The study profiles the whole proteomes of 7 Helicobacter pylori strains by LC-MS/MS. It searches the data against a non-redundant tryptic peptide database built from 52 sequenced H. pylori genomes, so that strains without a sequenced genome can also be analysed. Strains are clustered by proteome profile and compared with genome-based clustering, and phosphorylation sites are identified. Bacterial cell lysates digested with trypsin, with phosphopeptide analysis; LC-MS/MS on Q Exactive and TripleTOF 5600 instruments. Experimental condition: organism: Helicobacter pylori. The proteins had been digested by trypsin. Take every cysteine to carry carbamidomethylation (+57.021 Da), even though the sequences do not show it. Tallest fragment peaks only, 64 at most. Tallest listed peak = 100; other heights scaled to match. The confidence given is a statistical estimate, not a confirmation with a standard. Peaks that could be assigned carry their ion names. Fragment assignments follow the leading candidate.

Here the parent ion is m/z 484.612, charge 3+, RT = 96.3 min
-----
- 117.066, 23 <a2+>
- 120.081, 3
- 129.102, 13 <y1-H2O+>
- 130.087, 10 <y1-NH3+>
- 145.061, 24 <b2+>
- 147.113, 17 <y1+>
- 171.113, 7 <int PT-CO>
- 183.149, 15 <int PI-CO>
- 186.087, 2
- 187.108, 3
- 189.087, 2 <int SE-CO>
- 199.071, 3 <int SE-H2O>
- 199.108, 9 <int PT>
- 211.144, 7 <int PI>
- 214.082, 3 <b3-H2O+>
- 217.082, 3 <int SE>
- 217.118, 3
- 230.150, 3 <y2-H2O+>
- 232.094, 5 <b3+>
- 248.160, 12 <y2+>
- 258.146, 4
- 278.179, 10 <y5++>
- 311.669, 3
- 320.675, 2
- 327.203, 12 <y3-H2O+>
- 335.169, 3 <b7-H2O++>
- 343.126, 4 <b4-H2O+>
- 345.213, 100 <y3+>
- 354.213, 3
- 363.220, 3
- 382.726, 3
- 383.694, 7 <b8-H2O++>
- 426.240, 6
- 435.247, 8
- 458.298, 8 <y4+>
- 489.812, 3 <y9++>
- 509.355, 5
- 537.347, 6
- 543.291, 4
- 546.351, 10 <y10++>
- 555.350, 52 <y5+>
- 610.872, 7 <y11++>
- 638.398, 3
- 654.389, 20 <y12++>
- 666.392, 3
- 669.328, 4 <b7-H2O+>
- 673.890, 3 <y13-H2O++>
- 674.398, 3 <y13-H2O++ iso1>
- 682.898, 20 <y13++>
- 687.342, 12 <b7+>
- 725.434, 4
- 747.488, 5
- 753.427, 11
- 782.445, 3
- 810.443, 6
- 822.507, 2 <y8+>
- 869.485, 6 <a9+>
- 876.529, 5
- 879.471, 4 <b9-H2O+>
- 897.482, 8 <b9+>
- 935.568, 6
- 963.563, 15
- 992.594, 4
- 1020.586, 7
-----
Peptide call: SGSEIRGPIPLPTK
Estimated probability: 99%
Close rivals: -
Modified residues: none
Molecular formula: C64H110N18O20
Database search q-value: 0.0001
Organism: Helicobacter pylori
Order not shown by the fragments: P8-I9